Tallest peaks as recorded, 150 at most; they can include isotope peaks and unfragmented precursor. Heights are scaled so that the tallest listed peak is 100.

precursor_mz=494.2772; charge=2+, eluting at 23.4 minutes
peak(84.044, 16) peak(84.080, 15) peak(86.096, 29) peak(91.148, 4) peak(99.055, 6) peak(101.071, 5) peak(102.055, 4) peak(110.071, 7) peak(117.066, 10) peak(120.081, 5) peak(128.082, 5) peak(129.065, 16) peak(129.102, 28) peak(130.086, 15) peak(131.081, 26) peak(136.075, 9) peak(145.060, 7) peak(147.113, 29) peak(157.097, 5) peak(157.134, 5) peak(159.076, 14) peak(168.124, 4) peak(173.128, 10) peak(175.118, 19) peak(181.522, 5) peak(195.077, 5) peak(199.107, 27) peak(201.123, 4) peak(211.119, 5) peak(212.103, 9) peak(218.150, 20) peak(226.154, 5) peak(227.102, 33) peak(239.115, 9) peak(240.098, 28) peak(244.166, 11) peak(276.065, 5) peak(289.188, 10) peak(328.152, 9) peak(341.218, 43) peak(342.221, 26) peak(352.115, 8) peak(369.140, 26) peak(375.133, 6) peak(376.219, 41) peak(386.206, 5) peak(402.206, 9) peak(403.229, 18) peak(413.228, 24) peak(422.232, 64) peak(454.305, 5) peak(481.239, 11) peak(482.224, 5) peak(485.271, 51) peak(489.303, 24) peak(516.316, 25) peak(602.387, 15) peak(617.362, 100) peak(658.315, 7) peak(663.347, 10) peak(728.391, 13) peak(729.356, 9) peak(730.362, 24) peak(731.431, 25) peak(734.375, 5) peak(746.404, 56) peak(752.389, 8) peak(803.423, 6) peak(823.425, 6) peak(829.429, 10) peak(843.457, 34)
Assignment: QQELLSAAK
Confidence in the match: 99%
Competing matches: none close
PTMs: none; Chemical formula: C42H74N12O15; Intensity explained: 36%; Bond coverage: 7 of 8; From protein: 5'-3' exoribonuclease, putative (TGME49_305780, S8EYJ2); Residues: 474-482; Taxon: Toxoplasma gondii; Precursor neutral mass: 986.540 Da; Stretches of unproven order: none
Peak labels: 84.04 Imm-E-H2O | 84.08 Imm-K-NH3 | 86.10 Imm-L/I | 101.07 a1 | 102.06 Imm-E | 129.10 y1-H2O | 130.09 y1-NH3 | 147.11 y1 | 201.12 y2-NH3 | 218.15 y2 | 239.12 b2-H2O | 240.10 b2-NH3 | 289.19 y3 | 369.14 b3-NH3 | 376.22 y4 | 481.24 b4-H2O | 482.22 b4-NH3 | 485.27 precursor-H2O²⁺ | 489.30 y5 | 602.39 y6 | 731.43 y7 | 752.39 b7-H2O | 823.43 b8-H2O
Likely also present: GSPETIVER (2+), giving 145.06 b2 | 175.12 y1 | 403.23 y3 | 516.32 y4 | 617.36 y5 | 746.40 y6 | 843.46 y7

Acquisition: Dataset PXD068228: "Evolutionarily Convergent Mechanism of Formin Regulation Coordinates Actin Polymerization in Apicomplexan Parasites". The sample derives from Toxoplasma gondii ME49. The proteins had been digested by trypsin. Instrument = Orbitrap Eclipse.